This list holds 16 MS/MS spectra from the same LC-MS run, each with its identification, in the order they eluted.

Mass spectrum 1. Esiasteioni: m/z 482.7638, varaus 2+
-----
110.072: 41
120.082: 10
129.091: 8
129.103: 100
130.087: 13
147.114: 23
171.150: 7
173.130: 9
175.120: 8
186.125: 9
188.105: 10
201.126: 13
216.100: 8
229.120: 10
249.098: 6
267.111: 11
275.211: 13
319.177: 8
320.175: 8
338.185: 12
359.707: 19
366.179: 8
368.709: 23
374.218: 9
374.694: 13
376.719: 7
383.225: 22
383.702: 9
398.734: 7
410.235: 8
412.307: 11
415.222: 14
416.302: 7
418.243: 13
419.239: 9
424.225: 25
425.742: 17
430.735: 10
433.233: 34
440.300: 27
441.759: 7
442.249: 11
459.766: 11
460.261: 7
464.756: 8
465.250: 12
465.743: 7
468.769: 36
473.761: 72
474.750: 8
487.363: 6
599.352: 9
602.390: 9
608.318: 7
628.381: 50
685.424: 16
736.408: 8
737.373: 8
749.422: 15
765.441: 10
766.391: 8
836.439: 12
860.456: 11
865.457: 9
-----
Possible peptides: {"NTM[Oxidation]DVLKK": "99%"}
PTMs: oxidation on M3; Elemental formula: C40H73N11O14S; Theoretical neutral mass: 963.5059 Da; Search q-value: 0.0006; Residues the ladder does not order: V5-L6
Fragment ions:
129.103,y1-H2O
473.761,prec-H2O^2
147.114,y1
425.742,y7^2
685.424,y6-CH4SO
749.422,y6
130.087,y1-NH3
275.211,y2
188.105,a2
602.390,y5
216.100,b2
487.363,y4

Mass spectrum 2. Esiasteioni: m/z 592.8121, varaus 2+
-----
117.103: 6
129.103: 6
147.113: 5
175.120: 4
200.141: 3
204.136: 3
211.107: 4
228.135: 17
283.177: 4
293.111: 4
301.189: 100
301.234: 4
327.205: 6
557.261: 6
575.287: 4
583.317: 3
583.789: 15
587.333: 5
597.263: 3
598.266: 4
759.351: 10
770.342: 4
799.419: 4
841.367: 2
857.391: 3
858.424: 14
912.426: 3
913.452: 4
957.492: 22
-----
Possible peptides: {"VQVVNNNNGAR": "90%"}
PTMs: none; Elemental formula: C47H81N19O17; Theoretical neutral mass: 1183.6058 Da; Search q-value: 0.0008; Residues the ladder does not order: V1-Q2, N5-A10
Fragment ions:
957.492,y9
228.135,b2
858.424,y8
759.351,y7
327.205,b3
175.120,y1
211.107,b2-NH3
200.141,a2

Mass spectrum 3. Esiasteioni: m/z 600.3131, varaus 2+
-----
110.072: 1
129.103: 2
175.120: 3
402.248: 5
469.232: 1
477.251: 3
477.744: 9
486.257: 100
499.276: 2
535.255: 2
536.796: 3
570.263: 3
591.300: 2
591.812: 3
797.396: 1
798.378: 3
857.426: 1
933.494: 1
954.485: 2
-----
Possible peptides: {"LDPSRNDNLR": "90%"}
PTMs: none; Elemental formula: C48H82N18O18; Theoretical neutral mass: 1198.6054 Da; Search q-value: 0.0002; Residues the ladder does not order: L1-D2, P3-D7, N8-L9
Fragment ions:
486.257,y8^2
477.744,y8-NH3^2
402.248,y3
175.120,y1
477.251,y8-H2O^2
570.263,PSRND internal
798.378,b7
954.485,y8-NH3
535.255,y9-NH3^2
591.300,prec-H2O^2
857.426,y7-NH3

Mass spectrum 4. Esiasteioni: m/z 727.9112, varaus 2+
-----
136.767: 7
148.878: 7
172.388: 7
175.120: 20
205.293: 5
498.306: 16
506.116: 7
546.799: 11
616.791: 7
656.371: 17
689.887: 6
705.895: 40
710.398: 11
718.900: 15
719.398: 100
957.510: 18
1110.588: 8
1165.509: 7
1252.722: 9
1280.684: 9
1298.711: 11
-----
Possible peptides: {"RVLEGTPAGQTVAR": "90%"}
PTMs: none; Elemental formula: C61H107N21O20; Theoretical neutral mass: 1453.8001 Da; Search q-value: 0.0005; Residues the ladder does not order: V2-E4, G5-T6, P7-T11, V12-A13
Fragment ions:
719.398,prec-NH3^2
175.120,y1
957.510,y10
656.371,b6
498.306,b4
718.900,prec-H2O^2
1298.711,y13
546.799,b11-H2O^2
1280.684,b13
1110.588,b11

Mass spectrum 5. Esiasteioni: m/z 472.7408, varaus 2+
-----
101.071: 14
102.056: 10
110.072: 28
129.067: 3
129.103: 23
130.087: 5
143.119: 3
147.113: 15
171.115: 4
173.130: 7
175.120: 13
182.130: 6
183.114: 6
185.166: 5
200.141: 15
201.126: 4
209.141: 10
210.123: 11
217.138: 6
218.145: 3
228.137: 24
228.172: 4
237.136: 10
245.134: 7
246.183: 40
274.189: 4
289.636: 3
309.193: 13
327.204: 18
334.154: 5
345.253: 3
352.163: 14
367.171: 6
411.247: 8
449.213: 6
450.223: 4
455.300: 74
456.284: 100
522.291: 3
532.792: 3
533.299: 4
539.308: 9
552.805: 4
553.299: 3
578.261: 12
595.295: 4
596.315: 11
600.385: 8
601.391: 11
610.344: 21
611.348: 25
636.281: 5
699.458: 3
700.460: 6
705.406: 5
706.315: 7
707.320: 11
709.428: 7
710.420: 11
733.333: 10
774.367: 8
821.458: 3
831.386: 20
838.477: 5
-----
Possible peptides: {"LGGGGWQNR": "90%"}
PTMs: none; Elemental formula: C40H61N15O12; Theoretical neutral mass: 943.4624 Da; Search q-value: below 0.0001; Residues the ladder does not order: G4-N8
Fragment ions:
228.137,b3
831.386,y8
200.141,a3
101.071,immonium Q
175.120,y1
210.123,b3-H2O
774.367,y7
171.115,b2
143.119,a2
Probably co-isolated: HVDPEQVAQHVR [z=3] - b2 237.136, y2 274.189, b3 352.163, y3 411.247, b4 449.213, y4 539.308, b5 578.261, y5 610.344, b6 706.315

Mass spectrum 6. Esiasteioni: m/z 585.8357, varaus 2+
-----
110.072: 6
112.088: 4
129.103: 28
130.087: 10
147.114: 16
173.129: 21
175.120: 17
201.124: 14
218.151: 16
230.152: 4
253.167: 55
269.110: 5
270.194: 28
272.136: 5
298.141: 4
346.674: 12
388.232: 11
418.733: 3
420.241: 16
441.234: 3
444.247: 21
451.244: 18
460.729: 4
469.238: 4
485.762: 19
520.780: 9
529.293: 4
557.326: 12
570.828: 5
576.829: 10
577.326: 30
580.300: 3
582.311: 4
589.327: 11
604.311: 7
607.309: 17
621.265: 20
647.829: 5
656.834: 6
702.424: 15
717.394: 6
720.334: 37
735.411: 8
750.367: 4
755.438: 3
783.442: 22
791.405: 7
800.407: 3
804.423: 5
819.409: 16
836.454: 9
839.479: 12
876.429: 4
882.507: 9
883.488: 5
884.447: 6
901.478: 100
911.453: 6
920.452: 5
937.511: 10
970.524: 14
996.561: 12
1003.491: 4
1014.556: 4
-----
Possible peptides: {"LRPSLSEVNR": "99%"}
PTMs: none; Elemental formula: C49H87N17O16; Theoretical neutral mass: 1169.6517 Da; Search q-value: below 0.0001; Residues the ladder does not order: S6-E7
Fragment ions:
901.478,y8
253.167,b2-NH3
577.326,prec-NH3^2
270.194,b2
783.442,b7
173.129,SL-CO internal
451.244,y8^2
175.120,y1
201.124,SL internal
996.561,b9
388.232,y3
576.829,prec-H2O^2
882.507,b8
520.780,y9-NH3^2
604.311,y5
717.394,y6
884.447,y8-NH3
272.136,y2-NH3
804.423,y7
112.088,immonium R-NH3
529.293,y9^2
Probably co-isolated: AYRDDVVTTKYPEAK [z=3] - y1 147.114, y2 218.151, y4 444.247, y5 607.309, b5 621.265, b6 720.334, y6 735.411, b7 819.409, y7 836.454, b8 920.452

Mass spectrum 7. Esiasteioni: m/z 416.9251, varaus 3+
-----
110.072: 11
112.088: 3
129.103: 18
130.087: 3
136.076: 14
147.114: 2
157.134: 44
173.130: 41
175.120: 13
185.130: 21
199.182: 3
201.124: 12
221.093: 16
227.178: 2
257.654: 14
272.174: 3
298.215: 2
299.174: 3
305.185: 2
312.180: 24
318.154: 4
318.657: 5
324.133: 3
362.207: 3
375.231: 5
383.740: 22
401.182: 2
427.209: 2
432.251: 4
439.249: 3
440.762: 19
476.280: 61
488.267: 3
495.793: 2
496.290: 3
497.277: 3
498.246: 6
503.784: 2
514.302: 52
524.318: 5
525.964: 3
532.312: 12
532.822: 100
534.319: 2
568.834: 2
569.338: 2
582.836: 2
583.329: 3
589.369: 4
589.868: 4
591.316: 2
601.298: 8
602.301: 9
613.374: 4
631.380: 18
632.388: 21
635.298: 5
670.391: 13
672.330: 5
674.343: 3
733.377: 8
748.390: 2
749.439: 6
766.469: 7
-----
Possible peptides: {"ALLANPQIRPR": "99%"}
PTMs: none; Elemental formula: C55H97N19O14; Theoretical neutral mass: 1247.7462 Da; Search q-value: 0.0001; Residues the ladder does not order: P6-R9
Fragment ions:
532.822,y9^2
476.280,y8^2
157.134,a2
383.740,y6^2
185.130,b2
440.762,y7^2
175.120,y1
766.469,y6
749.439,y6-NH3
375.231,y6-NH3^2
589.868,y10^2 iso1
589.369,y10^2
432.251,y7-NH3^2
299.174,LAN internal
272.174,y2
112.088,immonium R-NH3
199.182,LL-CO internal
227.178,LL internal
298.215,b3
Probably co-isolated: SLREDALKLHADHR [z=4] - b2 201.124, y2 312.180, y3 427.209, y4 498.246, b5 601.298, b6 672.330, y6 748.390

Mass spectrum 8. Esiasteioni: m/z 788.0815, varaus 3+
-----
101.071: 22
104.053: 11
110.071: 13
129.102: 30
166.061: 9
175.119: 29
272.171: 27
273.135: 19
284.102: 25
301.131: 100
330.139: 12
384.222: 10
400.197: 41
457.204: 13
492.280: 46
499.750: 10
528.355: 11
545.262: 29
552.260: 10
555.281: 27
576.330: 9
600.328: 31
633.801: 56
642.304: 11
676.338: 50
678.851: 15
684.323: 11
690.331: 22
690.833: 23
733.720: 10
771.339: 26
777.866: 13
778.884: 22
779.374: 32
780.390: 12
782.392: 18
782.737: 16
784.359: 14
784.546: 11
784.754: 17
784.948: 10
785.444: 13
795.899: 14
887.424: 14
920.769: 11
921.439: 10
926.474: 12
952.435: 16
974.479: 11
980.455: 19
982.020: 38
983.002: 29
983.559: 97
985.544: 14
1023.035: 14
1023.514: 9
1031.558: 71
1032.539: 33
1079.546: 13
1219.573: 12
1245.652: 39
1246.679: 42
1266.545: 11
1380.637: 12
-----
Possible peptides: {"YHVTGLTHGENGLPTGKPEVAGK": "90%"}
PTMs: none; Elemental formula: C104H164N30O33; Theoretical neutral mass: 2361.2077 Da; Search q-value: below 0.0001; Residues the ladder does not order: T4-G12, P14-T15, G16-K17, P18-K23
Fragment ions:
301.131,b2
983.559,y10
1031.558,y21^2
633.801,b12^2
492.280,y10^2
400.197,b3
982.020,y20^2
600.328,y6
129.102,y1-H2O
690.833,b13^2 iso1
690.331,b13^2
273.135,a2
782.392,prec-NH3^3
1023.035,y21-NH3^2
110.071,immonium H
785.444,y8
780.390,b15-H2O^2
384.222,y8-H2O^2
733.720,y22^3

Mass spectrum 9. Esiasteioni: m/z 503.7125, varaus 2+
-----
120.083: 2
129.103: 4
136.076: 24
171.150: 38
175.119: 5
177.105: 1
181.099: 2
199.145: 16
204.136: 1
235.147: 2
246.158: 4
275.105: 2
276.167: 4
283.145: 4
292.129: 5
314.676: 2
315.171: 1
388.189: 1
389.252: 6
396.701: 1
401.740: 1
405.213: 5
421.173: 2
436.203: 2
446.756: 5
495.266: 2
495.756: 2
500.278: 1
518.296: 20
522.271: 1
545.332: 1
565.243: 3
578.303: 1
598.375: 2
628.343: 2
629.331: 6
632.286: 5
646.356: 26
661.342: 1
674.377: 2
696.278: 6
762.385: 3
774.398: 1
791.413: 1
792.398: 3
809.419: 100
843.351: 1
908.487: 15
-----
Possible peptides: {"YFMEGM[Oxidation]GR": "90%"}
PTMs: oxidation on M6; Elemental formula: C43H63N11O13S2; Theoretical neutral mass: 1005.4048 Da; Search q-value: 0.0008; Residues the ladder does not order: G5-G7
Fragment ions:
136.076,immonium Y
696.278,y6
175.119,y1
632.286,y6-CH4SO
283.145,a2
565.243,y5
120.083,immonium F
436.203,y4
843.351,y7

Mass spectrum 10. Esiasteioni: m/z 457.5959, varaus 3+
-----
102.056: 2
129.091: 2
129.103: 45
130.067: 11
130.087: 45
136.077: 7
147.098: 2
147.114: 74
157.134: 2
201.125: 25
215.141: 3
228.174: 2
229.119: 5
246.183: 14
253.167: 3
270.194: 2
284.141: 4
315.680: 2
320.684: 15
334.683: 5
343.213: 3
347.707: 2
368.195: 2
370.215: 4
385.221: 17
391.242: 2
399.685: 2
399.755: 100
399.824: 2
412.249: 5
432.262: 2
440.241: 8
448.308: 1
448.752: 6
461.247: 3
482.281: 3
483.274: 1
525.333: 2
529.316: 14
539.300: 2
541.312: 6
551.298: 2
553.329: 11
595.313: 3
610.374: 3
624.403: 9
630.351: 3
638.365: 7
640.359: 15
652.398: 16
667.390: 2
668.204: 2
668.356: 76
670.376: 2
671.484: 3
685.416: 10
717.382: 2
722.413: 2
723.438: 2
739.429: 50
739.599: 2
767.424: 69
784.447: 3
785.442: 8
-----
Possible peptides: {"RLAAELSPEGLSK": "90%"}
PTMs: none; Elemental formula: C59H103N17O20; Theoretical neutral mass: 1369.7565 Da; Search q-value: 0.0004; Residues the ladder does not order: R1-L2, A3-E5, P8-S12
Fragment ions:
147.114,y1
130.087,y1-NH3
129.103,y1-H2O
541.312,b5
630.351,y6
253.167,b2-NH3
717.382,y7
270.194,b2
315.680,y6^2
551.298,y11^2
102.056,immonium E

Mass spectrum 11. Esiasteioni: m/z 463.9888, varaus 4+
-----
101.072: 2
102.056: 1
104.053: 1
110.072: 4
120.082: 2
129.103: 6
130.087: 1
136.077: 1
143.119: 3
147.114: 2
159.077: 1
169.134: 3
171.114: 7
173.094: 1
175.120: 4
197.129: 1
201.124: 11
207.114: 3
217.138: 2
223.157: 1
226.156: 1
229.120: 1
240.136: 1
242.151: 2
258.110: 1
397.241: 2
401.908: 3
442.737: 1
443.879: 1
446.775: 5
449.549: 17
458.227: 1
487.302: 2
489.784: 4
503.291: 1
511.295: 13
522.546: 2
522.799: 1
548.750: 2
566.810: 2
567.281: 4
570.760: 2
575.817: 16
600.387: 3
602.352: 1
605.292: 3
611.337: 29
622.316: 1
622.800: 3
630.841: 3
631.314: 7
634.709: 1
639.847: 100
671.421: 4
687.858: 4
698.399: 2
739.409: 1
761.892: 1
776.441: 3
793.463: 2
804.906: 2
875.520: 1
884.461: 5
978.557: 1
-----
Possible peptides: {"IMSFIQEEARKESER": "90%"}
PTMs: none; Elemental formula: C78H129N23O27S; Theoretical neutral mass: 1851.9149 Da; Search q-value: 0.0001; Residues the ladder does not order: I1-M2, S3-F4, E7-E14
Fragment ions:
631.314,y10^2
567.281,y9^2
687.858,y11^2
175.120,y1
622.800,y10-NH3^2
120.082,immonium F
217.138,a2
804.906,y13^2
101.072,immonium Q
102.056,immonium E
104.053,immonium M

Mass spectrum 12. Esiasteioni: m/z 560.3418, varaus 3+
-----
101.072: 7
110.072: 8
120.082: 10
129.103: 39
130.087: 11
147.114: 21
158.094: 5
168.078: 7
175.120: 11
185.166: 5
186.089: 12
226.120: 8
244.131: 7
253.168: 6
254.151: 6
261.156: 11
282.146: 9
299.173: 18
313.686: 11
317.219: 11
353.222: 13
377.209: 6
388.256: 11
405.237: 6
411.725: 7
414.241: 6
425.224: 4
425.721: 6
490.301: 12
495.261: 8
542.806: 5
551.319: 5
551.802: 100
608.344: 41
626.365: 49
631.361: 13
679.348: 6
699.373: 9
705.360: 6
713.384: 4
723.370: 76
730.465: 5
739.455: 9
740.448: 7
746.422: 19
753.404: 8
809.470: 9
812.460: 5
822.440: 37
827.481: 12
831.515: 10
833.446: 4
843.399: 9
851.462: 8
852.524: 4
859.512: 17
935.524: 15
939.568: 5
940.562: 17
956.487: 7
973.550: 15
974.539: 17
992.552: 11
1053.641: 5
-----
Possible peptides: {"RLGTAGALSLLPEKPR": "90%"}
PTMs: none; Elemental formula: C74H131N23O21; Theoretical neutral mass: 1677.9890 Da; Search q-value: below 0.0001; Residues the ladder does not order: R1-L8, P12-P15
Fragment ions:
626.365,y5
608.344,y5-H2O
940.562,b10
631.361,b13-H2O^2
827.481,b9
175.120,y1
313.686,y5^2
739.455,y6
809.470,b9-H2O
740.448,b8
253.168,b2-NH3
405.237,b9-H2O^2
414.241,b9^2
939.568,y8
1053.641,b11
158.094,y1-NH3
852.524,y7

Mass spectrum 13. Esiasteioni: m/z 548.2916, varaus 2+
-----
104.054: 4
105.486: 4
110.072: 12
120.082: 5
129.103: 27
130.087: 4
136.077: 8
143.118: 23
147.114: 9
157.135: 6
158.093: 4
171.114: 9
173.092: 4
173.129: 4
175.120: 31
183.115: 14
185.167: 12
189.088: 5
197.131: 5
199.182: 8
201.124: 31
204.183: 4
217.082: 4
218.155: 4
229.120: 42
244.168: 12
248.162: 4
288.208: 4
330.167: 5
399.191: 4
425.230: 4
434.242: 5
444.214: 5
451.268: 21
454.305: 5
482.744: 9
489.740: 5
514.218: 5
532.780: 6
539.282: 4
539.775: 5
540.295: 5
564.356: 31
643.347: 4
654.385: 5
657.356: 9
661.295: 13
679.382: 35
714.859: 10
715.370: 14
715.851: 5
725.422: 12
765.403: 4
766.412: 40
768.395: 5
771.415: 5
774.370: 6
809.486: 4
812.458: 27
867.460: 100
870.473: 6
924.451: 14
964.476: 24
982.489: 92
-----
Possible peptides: {"IDTSDIYIR": "99%"}
PTMs: none; Elemental formula: C48H78N12O17; Theoretical neutral mass: 1094.5608 Da; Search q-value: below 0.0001; Residues the ladder does not order: Y7-I8
Fragment ions:
867.460,y7
982.489,y8
229.120,b2
766.412,y6
679.382,y5
201.124,a2
564.356,y4
175.120,y1
964.476,y8-H2O
451.268,y3
482.744,y8-H2O^2
136.077,immonium Y
434.242,y3-NH3
189.088,TS internal
330.167,b3
539.775,prec-NH3^2
514.218,b5-H2O
217.082,DT internal
425.230,y7-H2O^2
399.191,b4-H2O
539.282,prec-H2O^2
158.093,y1-NH3

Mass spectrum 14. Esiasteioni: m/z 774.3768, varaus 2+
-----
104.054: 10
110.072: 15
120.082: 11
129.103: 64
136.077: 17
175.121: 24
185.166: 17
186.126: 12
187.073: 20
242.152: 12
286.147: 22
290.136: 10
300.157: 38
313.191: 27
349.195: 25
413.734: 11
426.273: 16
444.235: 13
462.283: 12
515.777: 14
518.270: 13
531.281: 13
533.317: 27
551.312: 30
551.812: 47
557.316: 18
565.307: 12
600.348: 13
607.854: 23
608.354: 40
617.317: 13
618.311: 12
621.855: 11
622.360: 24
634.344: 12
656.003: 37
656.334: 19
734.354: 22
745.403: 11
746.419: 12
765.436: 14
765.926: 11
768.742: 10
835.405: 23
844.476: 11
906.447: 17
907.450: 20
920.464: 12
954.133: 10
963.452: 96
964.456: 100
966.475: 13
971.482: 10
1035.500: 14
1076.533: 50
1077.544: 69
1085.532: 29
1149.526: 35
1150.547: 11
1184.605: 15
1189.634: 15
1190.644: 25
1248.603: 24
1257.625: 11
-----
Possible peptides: {"DAIVNDDDM[Oxidation]IAALR": "90%"}
PTMs: oxidation on M9; Elemental formula: C63H106N18O25S; Theoretical neutral mass: 1546.7297 Da; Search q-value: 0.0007; Residues the ladder does not order: D1-A2, D7-L13
Fragment ions:
300.157,b3
1149.526,y10
1085.532,y10-CH4SO
1248.603,y11
175.121,y1
187.073,b2
1184.605,y11-CH4SO
1035.500,y9
920.464,y8
104.054,immonium M

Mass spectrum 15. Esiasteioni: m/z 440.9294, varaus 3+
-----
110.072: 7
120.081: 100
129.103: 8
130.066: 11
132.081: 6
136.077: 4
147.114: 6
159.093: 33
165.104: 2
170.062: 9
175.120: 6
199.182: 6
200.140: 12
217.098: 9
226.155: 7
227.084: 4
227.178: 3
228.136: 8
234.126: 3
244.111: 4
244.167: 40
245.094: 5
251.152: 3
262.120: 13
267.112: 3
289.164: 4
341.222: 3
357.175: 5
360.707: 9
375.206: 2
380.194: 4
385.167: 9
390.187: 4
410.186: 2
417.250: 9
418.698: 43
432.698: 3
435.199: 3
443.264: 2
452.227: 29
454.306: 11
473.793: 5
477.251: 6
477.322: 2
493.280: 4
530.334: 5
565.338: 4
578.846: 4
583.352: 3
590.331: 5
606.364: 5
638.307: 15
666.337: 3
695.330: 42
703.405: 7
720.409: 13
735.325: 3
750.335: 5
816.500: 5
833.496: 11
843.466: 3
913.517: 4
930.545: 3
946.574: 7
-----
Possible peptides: {"FNIILHEPIPK": "99%"}
PTMs: none; Elemental formula: C64H101N15O15; Theoretical neutral mass: 1319.7602 Da; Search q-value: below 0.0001; Residues the ladder does not order: F1-N2, P8-I9
Fragment ions:
120.081,immonium F
244.167,y2
262.120,b2
720.409,y6
200.140,NI-CO internal
454.306,y4
833.496,y7
417.250,y7^2
360.707,y6^2
129.103,y1-H2O
228.136,NI internal
226.155,y2-H2O
946.574,y8
110.072,immonium H
199.182,II-CO internal
147.114,y1
477.251,LHEP internal
473.793,y8^2
245.094,b2-NH3
530.334,y9^2
380.194,LHE internal
244.111,b2-H2O
493.280,ILHE internal
578.846,y10-NH3^2
565.338,y5-H2O
267.112,HE internal
251.152,LH internal
341.222,NII internal
234.126,a2
227.178,II internal
583.352,y5
375.206,b3
477.322,IILH internal

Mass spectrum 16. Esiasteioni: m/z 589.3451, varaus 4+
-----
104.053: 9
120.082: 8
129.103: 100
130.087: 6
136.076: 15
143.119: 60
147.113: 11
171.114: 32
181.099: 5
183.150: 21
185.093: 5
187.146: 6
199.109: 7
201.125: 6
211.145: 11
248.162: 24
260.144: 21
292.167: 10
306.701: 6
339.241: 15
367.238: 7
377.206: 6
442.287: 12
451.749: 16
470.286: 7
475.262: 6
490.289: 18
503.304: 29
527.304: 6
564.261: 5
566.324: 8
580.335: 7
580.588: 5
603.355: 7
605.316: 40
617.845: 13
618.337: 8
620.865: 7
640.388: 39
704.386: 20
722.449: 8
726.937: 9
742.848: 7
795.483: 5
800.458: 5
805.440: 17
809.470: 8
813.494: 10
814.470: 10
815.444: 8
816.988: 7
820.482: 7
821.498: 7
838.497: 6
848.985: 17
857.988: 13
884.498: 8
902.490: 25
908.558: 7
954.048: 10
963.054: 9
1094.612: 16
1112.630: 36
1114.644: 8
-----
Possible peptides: {"AVMKPIPTLYKPLPTVDLETK": "99%"}
PTMs: none; Elemental formula: C110H184N24O30S; Theoretical neutral mass: 2353.3331 Da; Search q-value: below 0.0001; Residues the ladder does not order: A1-V2, M3-K4, L9-Y10, P12-L13
Fragment ions:
129.103,y1-H2O
143.119,a2
605.316,y5
640.388,b6
1112.630,y10
171.114,b2
902.490,y8
248.162,y2
260.144,MK internal
183.150,PI-CO internal
704.386,y6
490.289,y4
805.440,y7
848.985,y15-H2O^2
451.749,y8^2
1094.612,y10-H2O
136.076,immonium Y
339.241,KPI internal
857.988,y15^2
147.113,y1
211.145,PI internal
292.167,YK internal
954.048,y17-H2O^2
963.054,y17^2
726.937,b13^2
104.053,immonium M
1114.644,b10
809.470,y14^2
816.988,b15-H2O^2
199.109,PT internal
620.865,y11^2
603.355,PTLYK internal
820.482,b8-H2O
527.304,b5
377.206,y3
130.087,y1-NH3
201.125,TV internal
838.497,b8
181.099,PT-H2O internal
800.458,y14-H2O^2

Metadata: The sample was taken from Acididesulfobacillus acetoxydans. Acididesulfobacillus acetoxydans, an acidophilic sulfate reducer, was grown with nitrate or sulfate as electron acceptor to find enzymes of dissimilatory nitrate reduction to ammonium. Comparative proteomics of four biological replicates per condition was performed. Experimental condition: strain: DSM 29876; material: cells; medium: anoxic basal medium with glycerol and yeast extract; time: mid-exponential phase; treatment: nitrate as electron acceptor (20 mM nitrate). Protease for the digest: trypsin. Acquisition details: instrument Orbitrap Exploris 480, fragmentation HCD.